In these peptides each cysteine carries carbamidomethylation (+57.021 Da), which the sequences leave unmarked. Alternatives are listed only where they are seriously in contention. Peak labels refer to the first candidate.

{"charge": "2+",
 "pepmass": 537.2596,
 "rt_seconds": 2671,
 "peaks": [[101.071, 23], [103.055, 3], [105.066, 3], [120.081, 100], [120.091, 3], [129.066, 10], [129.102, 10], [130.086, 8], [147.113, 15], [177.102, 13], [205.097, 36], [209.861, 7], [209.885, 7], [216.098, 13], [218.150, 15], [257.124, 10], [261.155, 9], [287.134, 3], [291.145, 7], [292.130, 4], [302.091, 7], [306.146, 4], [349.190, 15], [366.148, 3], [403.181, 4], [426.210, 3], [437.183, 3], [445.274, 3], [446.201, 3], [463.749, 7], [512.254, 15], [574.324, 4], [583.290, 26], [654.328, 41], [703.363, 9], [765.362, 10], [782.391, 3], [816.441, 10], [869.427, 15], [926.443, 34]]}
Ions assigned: 147.113: y1, 218.150: y2, 349.190: y3, 512.254: y4, 583.290: y5, 654.328: y6, 782.391: y7, 869.427: y8, 926.443: y9, 205.097: b2, 292.130: b3, 129.102: y1-H2O, 130.086: y1-NH3, 765.362: y7-NH3, 426.210: y8-H2O(2+), 177.102: a2, 216.098: internal SQ, 287.134: internal SQA, 306.146: internal AAY, 366.148: internal AYM, 437.183: internal AAYM, 101.071: Q immonium, 120.081: F immonium
Best hit: FGSQAAYMAK (99%)
PTMs: none
Mass error: +3.2 ppm
Bonds covered: 9 of 9
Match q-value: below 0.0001
Precursor neutral mass: 1072.505 Da
Order not fixed by the main ion series: none
Probably mixed in: GAQLEEAINK (2+), giving 129.066: b2, 257.124: b3, 261.155: y2, 445.274: y4, 574.324: y5, 703.363: y6, 816.441: y7

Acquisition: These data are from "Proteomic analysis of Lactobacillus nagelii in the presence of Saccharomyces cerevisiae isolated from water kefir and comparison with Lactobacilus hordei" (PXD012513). Recorded for this sample: organism: Liquorilactobacillus hordei; strain: TMW 1.1822; material: whole culture cells; treatment: none (single culture); time: 10 hour; medium: water kefir medium. Protease: trypsin. Instrument used: Q Exactive HF. Fragmentation used: HCD.